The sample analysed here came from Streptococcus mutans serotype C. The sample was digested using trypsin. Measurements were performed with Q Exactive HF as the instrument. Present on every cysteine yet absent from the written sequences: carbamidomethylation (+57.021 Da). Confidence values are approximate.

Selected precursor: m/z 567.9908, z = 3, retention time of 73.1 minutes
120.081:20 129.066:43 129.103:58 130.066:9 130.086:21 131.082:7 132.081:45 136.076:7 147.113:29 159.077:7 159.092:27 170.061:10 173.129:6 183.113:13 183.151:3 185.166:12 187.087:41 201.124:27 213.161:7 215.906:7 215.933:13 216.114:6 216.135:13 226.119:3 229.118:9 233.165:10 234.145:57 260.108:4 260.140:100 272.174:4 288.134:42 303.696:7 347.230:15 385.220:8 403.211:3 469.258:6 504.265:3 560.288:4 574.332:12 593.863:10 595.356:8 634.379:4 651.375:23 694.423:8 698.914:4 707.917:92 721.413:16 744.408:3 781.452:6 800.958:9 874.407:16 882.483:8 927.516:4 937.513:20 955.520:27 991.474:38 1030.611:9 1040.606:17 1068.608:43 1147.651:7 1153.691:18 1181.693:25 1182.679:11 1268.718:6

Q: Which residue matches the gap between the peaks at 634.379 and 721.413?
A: A gap of 87.034 fits serine (S), residue mass 87.032.

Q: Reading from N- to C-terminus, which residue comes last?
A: K, lysine.

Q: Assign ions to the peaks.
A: 129.103 is y1-H2O, 130.086 is y1-NH3, 147.113 is y1, 159.092 is imm. W, 173.129 is int. SL-CO, 183.113 is int. SL-H2O, 185.166 is int. LV-CO, 201.124 is int. SL, 213.161 is int. LV, 216.135 is y2-H2O, 229.118 is int. ID, 234.145 is y2, 260.140 is a2, 288.134 is b2, 347.230 is y3, 385.220 is int. IDR, 593.863 is y11(2+), 634.379 is y6, 651.375 is y12(2+), 698.914 is y13-H2O(2+), 707.917 is y13(2+), 721.413 is y7, 800.958 is y14(2+), 882.483 is b7, 1030.611 is y10

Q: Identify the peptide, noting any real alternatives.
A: TWIDRPLVSSSLISK
Certainty: 0.99

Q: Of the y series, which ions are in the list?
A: y1, y2, y3, y6, y7, y10, y11, y12, y13 and y14.

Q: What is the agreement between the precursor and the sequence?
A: Referenced to the computed m/z of 567.9893, the error is +2.6 ppm.

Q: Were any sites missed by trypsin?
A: No, none.